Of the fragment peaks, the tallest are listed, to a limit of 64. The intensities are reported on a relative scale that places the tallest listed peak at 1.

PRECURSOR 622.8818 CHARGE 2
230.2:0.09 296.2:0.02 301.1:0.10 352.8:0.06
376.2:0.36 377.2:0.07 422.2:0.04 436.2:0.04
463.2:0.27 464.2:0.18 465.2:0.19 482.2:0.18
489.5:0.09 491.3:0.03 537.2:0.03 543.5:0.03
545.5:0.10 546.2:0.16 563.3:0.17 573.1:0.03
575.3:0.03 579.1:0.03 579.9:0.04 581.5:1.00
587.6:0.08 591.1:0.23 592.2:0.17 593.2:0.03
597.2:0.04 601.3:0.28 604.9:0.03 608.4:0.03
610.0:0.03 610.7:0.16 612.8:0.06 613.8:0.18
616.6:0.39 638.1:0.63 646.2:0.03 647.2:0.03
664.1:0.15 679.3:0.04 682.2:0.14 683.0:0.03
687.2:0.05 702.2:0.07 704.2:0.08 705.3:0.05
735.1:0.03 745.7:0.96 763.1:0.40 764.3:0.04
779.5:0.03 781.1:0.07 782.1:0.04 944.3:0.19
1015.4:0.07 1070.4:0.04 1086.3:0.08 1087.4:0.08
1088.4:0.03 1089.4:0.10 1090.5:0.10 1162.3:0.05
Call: (tmt)-AYVTVPPLR
Estimated confidence: 99%
Elemental formula: C56[13C]4H98N13[15N]O14 | Precursor mass error: -0.1 ppm | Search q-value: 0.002 | Source protein: Dihydropyrimidinase-related protein 5 (Dpysl5, Q9EQF6) | Species: Mus musculus | Neutral mass: 1243.749 Da | Specificity: one end was not made by the enzyme
Labelled peaks: b1 at 301.1, a2 at 436.2, y4-NH3 at 465.2, y4 at 482.2, b3-NH3 at 546.2, b3 at 563.3, y5 at 581.5, prec-H2O(2+) at 613.8, b4-H2O at 646.2, b4 at 664.1, y6 at 682.2, y6+i at 683.0, b5 at 763.1, y8 at 944.3, b8 at 1070.4

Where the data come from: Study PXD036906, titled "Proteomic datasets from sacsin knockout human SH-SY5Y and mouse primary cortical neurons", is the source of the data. Sample organism: Mus musculus. Digest: trypsin. Which fragmentation method? CID. Expect fragment mass errors of up to 0.5 m/z.